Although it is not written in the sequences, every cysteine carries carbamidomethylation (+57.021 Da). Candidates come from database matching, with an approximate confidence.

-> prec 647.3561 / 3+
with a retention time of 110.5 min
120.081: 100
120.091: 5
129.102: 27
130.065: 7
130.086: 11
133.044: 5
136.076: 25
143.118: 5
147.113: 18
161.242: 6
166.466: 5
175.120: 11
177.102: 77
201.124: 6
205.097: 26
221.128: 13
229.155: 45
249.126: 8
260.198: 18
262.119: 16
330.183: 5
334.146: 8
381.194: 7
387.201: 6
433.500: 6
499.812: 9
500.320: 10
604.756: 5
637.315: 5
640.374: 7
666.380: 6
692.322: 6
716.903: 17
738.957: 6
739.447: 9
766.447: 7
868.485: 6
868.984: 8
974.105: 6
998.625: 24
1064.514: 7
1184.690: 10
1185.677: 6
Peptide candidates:
1. GFGFVTFADPSKVDLVLK	high
Mods: none
Chemical formula: C93H142N20O25
Monoisotopic mass: 1939.0455 Da
Intensity explained: 65%
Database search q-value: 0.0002
Fragment ions: 120.081 is immonium F | 129.102 is y1-H2O | 130.086 is y1-NH3 | 147.113 is y1 | 177.102 is a2 | 201.124 is internal VT | 205.097 is b2 | 221.128 is internal TF-CO | 249.126 is internal TF | 260.198 is y2 | 262.119 is b3 | 499.812 is y9 2+ | 666.380 is y12 2+ | 716.903 is y13 2+ | 766.447 is y14 2+ | 868.485 is y16 2+ | 868.984 is y16 2+ isotope | 998.625 is y9 | 1184.690 is y11

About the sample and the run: Digest: trypsin. Instrument: Q Exactive HF.